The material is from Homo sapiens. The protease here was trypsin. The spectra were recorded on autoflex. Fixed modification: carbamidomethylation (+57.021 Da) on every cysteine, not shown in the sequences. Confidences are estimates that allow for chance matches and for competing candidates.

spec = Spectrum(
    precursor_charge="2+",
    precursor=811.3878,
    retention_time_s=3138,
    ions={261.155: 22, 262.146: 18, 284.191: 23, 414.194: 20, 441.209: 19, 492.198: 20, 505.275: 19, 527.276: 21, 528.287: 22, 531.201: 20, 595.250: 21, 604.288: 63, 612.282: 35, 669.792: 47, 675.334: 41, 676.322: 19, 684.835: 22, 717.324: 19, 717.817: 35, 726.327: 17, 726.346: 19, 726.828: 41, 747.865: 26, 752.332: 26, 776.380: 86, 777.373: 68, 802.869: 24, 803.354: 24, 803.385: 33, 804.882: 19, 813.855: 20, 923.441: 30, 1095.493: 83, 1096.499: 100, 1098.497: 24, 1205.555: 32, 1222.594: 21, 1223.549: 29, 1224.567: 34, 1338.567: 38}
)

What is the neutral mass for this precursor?
Take the m/z, subtract 1.00728, multiply what remains by 2, and you get 1620.761 Da.

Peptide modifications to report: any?
Yes, the following: deamidation on N6.

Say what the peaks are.
y2 +NK (261.16); y5 +DDI (604.29); y6 +A (675.33); y7 +T (776.38); y8 +F (923.44); y10 +N[+0.9840]G (1095.49); y11 +Q (1223.55); y11^2 (612.28); y12 +D (1338.57); y12^2 (669.79); y13^2 +L (726.33); b5 (527.28); y11-H2O (1205.56); y13-H2O^2 (717.32); y13-NH3^2 (717.82); parent-NH3^2 (802.87); y10 isotope (1096.50)

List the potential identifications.
- GLLDQN[+0.9840]GFTADDINK (confidence 95%)

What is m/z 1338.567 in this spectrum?
m/z 1338.567 is y12: the last 12 residues (DQNGFTADDINK), charge 1+.

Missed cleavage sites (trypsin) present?
None.

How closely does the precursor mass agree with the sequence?
Calculation gives m/z 811.3888, hence an error of -1.3 ppm.